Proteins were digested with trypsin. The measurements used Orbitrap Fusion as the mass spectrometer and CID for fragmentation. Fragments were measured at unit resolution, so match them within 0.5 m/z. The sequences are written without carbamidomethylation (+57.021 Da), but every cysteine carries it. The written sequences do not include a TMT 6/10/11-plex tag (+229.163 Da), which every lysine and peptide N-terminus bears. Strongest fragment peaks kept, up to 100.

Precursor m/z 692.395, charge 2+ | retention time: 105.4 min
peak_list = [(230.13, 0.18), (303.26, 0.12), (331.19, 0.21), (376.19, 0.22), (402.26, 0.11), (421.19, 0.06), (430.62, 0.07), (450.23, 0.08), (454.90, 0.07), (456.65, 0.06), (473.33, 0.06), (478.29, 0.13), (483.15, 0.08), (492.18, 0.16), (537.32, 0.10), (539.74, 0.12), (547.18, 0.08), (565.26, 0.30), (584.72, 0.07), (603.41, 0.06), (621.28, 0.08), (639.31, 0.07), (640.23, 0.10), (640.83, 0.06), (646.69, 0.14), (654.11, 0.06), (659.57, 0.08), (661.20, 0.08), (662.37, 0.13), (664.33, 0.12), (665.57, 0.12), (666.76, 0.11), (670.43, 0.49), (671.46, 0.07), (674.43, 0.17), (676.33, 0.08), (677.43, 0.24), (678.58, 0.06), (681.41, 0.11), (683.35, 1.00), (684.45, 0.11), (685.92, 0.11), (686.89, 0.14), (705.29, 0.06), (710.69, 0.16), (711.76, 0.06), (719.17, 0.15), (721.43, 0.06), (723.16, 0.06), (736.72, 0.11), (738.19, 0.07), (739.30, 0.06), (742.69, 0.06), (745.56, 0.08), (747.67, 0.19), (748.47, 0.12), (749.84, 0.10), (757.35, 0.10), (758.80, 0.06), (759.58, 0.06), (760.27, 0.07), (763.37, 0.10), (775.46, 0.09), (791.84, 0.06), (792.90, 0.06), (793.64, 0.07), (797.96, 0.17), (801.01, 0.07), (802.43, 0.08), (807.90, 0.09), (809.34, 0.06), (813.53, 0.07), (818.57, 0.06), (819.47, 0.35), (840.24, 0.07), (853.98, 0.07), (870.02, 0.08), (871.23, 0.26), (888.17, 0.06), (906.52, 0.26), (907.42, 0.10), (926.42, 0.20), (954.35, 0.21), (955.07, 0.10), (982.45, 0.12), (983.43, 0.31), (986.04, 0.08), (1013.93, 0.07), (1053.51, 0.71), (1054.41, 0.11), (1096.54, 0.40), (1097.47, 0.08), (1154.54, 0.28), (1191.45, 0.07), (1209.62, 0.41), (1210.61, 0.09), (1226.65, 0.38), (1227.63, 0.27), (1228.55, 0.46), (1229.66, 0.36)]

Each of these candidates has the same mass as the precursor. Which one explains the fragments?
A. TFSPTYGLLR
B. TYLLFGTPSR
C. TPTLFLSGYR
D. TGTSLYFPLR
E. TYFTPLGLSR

Answer: A
For the b and y ions, the match counts are 13 for A, 4 for B, 5 for C, 4 for D and 4 for E.

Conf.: confident, 99%
Annotated peaks: y5 at 621.28 | y7 at 819.47 | y8 at 906.52 | y9 at 1053.51 | b1 at 331.19 | b2 at 478.29 | b3 at 565.26 | b4 at 662.37 | b5 at 763.37 | b6 at 926.42 | b7 at 983.43 | b8 at 1096.54 | b9 at 1209.62 | y6-NH3 at 705.29 | y7-NH3 at 802.43 | b3-H2O at 547.18 | a1 at 303.26 | a2 at 450.23 | a3 at 537.32 | precursor-H2O(2+) at 683.35 | y8 M+1 at 907.42 | y9 M+1 at 1054.41 | b8 M+1 at 1097.47 | b9 M+1 at 1210.61